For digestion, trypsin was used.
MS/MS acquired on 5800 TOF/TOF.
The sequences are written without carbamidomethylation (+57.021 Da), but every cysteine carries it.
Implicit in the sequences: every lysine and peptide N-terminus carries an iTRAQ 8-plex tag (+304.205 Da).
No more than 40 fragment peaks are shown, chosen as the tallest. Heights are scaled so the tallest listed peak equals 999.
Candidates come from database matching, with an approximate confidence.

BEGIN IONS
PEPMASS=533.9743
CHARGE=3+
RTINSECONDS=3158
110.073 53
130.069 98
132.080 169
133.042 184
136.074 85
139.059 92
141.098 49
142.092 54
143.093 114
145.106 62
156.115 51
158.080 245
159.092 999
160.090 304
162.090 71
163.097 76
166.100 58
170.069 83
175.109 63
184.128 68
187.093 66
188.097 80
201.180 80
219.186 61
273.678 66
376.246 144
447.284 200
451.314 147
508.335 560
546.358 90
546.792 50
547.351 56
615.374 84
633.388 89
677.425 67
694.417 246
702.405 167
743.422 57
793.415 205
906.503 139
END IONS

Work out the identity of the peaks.
159.092 -> immonium W | 508.335 -> y2 | 694.417 -> y3 | 793.415 -> b5 | 447.284 -> b2 | 133.042 -> immonium C(cam) | 451.314 -> y1 | 376.246 -> b1 | 906.503 -> b6 | 546.358 -> b3 | 633.388 -> b4 | 615.374 -> b4-H2O

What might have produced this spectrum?
AAVSCLWGK (99%)

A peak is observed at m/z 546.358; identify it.
Ion: b3. m/z: 546.358. Corresponds to the first 3 residues (AAV), charge 1+.